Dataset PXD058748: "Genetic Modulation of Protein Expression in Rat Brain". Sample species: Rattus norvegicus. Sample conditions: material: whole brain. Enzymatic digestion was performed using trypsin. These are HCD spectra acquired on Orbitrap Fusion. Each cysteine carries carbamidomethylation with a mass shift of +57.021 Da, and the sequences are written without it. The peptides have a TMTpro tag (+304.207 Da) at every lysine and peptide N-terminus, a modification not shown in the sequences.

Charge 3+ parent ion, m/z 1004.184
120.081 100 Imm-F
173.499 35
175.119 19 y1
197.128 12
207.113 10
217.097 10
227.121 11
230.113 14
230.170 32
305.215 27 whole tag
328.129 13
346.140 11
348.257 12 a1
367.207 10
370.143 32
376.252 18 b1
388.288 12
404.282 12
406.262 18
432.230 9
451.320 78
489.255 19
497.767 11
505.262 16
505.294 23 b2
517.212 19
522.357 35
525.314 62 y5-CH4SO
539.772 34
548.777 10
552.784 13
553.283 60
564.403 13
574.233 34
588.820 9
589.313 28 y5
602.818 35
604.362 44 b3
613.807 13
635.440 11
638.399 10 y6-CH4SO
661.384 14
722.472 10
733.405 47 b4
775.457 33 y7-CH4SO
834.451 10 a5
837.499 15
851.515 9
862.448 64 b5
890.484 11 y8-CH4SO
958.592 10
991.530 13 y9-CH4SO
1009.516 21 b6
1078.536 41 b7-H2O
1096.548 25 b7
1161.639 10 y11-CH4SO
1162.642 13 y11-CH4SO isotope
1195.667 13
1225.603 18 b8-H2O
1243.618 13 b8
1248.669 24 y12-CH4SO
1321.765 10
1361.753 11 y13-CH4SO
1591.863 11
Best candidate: AEVEEFSFITQLSGLTDHLPVAM(ox)R
Chance of being right: 90%
Modifications: oxidation on M23
Molecular formula: C128[13C]7H213N31[15N]2O42S
Share of listed intensity explained: 48%
Backbone bonds with an ion: 10 of 23
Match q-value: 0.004
Measured neutral mass: 3009.530 Da
Order not fixed by the main ion series: I9-L19, P20-M23